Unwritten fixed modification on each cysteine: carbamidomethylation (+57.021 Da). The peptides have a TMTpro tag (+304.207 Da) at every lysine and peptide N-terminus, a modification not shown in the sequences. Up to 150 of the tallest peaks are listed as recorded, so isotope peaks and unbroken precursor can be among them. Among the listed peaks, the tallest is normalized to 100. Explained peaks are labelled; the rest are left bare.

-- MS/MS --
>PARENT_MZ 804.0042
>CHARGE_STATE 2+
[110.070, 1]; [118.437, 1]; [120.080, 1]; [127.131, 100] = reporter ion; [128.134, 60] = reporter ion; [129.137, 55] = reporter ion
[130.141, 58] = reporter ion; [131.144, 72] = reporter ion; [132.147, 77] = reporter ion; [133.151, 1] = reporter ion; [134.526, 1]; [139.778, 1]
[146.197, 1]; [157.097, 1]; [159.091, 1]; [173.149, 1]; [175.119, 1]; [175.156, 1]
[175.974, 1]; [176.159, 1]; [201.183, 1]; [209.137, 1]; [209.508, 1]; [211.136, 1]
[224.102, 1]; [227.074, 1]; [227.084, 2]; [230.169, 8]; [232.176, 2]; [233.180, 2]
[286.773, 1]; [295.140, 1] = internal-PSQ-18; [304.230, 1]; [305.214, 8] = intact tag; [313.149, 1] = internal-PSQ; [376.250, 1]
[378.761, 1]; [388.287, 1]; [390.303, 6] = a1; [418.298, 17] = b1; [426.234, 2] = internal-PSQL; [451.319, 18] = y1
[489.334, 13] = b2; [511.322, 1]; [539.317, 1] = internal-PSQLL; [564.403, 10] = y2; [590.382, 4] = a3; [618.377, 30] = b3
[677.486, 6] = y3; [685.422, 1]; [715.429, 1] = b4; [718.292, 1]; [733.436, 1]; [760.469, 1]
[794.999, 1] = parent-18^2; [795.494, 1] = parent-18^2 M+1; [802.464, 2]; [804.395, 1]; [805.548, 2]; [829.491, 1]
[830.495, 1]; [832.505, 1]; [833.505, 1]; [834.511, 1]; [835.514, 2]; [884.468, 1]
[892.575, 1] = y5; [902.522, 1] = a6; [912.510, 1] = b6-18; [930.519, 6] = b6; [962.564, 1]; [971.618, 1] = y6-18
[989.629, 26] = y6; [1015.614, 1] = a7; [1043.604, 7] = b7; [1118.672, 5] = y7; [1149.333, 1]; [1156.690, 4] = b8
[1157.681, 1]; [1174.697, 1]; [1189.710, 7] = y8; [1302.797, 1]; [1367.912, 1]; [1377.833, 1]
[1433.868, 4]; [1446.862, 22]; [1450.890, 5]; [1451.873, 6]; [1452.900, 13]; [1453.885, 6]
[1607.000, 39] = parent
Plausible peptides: {"LAEPSQLLK": "very strong"}
Modified residues: only the fixed ones; Calculated monoisotopic mass: 1605.9951 Da; Matched intensity: 86%; Bond coverage: 7 of 8; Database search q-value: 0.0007; Precursor neutral mass: 1605.994 Da; Stretches of unproven order: S5-Q6

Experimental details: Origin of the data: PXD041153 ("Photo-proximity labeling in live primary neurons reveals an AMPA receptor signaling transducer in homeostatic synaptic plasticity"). Species: Rattus norvegicus. Sample details: material: primary neurons. For digestion, trypsin was used. The instrument used was Orbitrap Exploris 480. Where isotope peaks gave a fragment's charge, it was converted to its singly charged m/z.